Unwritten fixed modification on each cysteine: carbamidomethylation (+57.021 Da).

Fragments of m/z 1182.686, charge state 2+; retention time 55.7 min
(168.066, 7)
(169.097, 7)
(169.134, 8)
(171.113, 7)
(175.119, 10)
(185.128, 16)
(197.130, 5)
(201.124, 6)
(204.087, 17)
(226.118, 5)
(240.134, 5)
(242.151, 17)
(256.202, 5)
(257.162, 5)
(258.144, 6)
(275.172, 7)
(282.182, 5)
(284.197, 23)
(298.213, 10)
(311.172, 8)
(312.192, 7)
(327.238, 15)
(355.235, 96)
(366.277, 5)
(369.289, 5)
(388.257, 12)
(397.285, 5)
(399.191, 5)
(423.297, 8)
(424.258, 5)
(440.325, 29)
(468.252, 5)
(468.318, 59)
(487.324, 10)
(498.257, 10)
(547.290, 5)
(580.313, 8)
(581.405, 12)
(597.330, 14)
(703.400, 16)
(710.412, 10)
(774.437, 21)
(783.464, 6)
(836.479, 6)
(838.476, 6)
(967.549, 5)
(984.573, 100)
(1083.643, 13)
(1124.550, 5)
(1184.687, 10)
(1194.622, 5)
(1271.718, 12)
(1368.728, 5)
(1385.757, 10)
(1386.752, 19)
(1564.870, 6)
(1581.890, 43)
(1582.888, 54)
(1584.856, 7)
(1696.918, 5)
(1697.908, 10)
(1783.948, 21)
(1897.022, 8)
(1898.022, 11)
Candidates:
#1 AIIGIISN[+0.9840]PVNSTVPIASEVLQK (confidence 90%)
#2 AIIGIISNPVN[+0.9840]STVPIASEVLQK (confidence 5%)
Elemental formula: C106H182N26O34; Bond coverage: 17 of 22; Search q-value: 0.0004; Precursor neutral mass: 2363.357 Da; Order not shown by the fragments: A1-I2, P9-V10, P15-I16, S18-E19, Q22-K23
Assignments under the best match:
internal PV-CO 169.134
internal IG 171.113
b2 185.128
internal PV 197.130
internal IS 201.124
internal LQ 242.151
y2-H2O 257.162
y2-NH3 258.144
y2 275.172
internal PIA 282.182
internal IIG 284.197
b3 298.213
internal PVN 311.172
a4 327.238
b4 355.235
y3 388.257
internal IIGI 397.285
internal SN[+0.9840]PV 399.191
a5 440.325
b5 468.318
y4 487.324
internal PIASE 498.257
b6 581.405
internal PIASEV 597.330
y6 703.400
y7 774.437
b8 783.464
y9-NH3 967.549
y9 984.573
y10 1083.643
y11 1184.687
y12 1271.718
y13-NH3 1368.728
y13 1385.757
y15-NH3 1564.870
y15 1581.890
y15 isotope 1582.888
y16 1696.918
y17 1783.948
y18 1897.022
y18 isotope 1898.022

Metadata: The proteins had been digested by trypsin. Spectrometer: Q Exactive HF.